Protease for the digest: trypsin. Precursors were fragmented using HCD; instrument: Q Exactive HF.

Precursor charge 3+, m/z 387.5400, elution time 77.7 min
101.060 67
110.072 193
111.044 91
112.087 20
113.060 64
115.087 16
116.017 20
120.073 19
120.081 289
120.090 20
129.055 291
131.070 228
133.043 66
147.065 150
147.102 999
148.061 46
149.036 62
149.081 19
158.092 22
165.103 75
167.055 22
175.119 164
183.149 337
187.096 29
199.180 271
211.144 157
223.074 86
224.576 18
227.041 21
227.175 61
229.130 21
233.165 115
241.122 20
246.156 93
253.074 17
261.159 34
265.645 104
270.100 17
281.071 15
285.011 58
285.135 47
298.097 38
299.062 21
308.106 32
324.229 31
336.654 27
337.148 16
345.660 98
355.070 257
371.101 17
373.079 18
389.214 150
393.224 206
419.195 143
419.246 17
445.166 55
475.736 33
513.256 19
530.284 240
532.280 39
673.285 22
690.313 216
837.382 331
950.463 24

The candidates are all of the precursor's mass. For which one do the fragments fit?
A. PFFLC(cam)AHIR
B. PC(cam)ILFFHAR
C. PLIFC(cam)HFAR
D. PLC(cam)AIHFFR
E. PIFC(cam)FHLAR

PLIFC(cam)HFAR, listed as C.

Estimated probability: 0.99
Identified fragments: imm H at 110.072, imm R-NH3 at 112.087, imm F at 120.081, imm C(cam) at 133.043, y1-NH3 at 158.092, y1 at 175.119, a2 at 183.149, internal LI-CO at 199.180, b2 at 211.144, internal LI at 227.175, y2-NH3 at 229.130, internal IF-CO at 233.165, y2 at 246.156, internal IF at 261.159, y4++ at 265.645, internal C(cam)H-CO at 270.100, internal HF at 285.135, internal C(cam)H at 298.097, internal FC(cam) at 308.106, b3 at 324.229, y5-NH3++ at 337.148, y5++ at 345.660, y3 at 393.224, y6++ at 419.195, internal FC(cam)H at 445.166, y7++ at 475.736, y4-NH3 at 513.256, y4 at 530.284, y8++ at 532.280, y5-NH3 at 673.285, y5 at 690.313, y6 at 837.382, y7 at 950.463